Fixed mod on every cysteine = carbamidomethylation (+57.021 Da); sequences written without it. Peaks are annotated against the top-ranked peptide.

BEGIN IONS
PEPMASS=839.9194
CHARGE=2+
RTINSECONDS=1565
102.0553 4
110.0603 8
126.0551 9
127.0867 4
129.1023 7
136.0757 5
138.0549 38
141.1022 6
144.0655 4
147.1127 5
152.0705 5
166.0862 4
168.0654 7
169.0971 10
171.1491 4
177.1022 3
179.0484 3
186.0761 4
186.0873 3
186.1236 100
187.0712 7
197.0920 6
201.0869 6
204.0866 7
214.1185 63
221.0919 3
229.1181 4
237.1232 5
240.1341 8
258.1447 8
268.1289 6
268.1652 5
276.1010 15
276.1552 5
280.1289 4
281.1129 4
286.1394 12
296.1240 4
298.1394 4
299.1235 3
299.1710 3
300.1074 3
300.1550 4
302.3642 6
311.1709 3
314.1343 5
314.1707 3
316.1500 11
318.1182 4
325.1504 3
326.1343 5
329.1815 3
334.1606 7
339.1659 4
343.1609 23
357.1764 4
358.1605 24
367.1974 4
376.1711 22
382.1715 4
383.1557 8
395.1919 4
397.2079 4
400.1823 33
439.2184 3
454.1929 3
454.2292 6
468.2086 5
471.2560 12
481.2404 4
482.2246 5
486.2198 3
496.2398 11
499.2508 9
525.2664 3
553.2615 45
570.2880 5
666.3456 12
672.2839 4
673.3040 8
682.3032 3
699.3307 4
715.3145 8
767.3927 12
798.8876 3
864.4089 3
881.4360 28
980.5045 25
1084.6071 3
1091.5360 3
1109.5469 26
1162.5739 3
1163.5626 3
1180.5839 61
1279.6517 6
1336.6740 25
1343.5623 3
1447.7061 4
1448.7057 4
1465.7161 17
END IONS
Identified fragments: y1 at 147.1127 | y2 at 276.1552 | y3 at 439.2184 | y4 at 496.2398 | y5 at 553.2615 | y6 at 666.3456 | y7 at 767.3927 | y8 at 881.4360 | y9 at 980.5045 | y10 at 1109.5469 | y11 at 1180.5839 | y12 at 1279.6517 | y13 at 1336.6740 | y14 at 1465.7161 | b2 at 214.1185 | b3 at 343.1609 | b4 at 400.1823 | b5 at 499.2508 | b6 at 570.2880 | b7 at 699.3307 | y1-H2O at 129.1023 | y2-H2O at 258.1447 | y8-NH3 at 864.4089 | y10-H2O at 1091.5360 | y11-H2O at 1162.5739 | y11-NH3 at 1163.5626 | y14-H2O at 1447.7061 | b2-NH3 at 197.0920 | b3-H2O at 325.1504 | b3-NH3 at 326.1343 | b4-H2O at 382.1715 | b4-NH3 at 383.1557 | b5-H2O at 481.2404 | b5-NH3 at 482.2246 | b7-NH3 at 682.3032 | a2 at 186.1236 | a5 at 471.2560 | EG internal at 187.0712 | AE internal at 201.0869 | GY internal at 221.0919 | VE internal at 229.1181 | VEG-H2O internal at 268.1289 | VEG internal at 286.1394 | VAE internal at 300.1550 | NTI-H2O internal at 311.1709 | NTI internal at 329.1815 | EGVA internal at 357.1764 | Imm-E at 102.0553 | Imm-Y at 136.0757 | y14-H2O 13C at 1448.7057
Peptide call: NVEGVAEVNTIGGYEK - 99%
Modifications: none | Chemical formula: C72H115N19O27 | Error: +1.9 ppm | Observed mass: 1677.824 Da | Residues the ladder does not order: N1-V2

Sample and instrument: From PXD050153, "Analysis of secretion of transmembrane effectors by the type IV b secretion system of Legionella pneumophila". Sample organism: Legionella pneumophila. Digestion protease: trypsin. MS instrument: Q Exactive | fragmentation: HCD.